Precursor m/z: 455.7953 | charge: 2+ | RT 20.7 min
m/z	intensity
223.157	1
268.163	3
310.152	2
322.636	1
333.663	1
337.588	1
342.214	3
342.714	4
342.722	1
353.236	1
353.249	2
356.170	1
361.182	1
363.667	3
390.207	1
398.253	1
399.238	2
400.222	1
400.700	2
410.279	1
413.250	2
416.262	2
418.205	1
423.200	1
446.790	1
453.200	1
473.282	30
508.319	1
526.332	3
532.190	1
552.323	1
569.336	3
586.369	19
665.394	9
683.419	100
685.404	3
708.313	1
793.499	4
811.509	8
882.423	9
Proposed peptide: VKPIGLGAR
Reliability: 0.99
Modified residues: none | Calculated mass: 909.5760 Da | Precursor mass error: +0.1 ppm | Matched intensity: 73%
Peak annotations: internal PIG at 268.163, y7²⁺ at 342.214, y4-H2O at 398.253, y4-NH3 at 399.238, y4 at 416.262, parent-H2O²⁺ at 446.790, y5 at 473.282, y6-NH3 at 569.336, y6 at 586.369, y7 at 683.419, y8 at 811.509

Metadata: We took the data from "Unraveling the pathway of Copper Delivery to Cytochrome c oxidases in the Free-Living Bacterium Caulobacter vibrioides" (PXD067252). The biological material was derived from Caulobacter vibrioides NA1000. Conditions of this sample: strain: NA1000; material: whole cells. Digested with trypsin. Instrument | timsTOF Pro.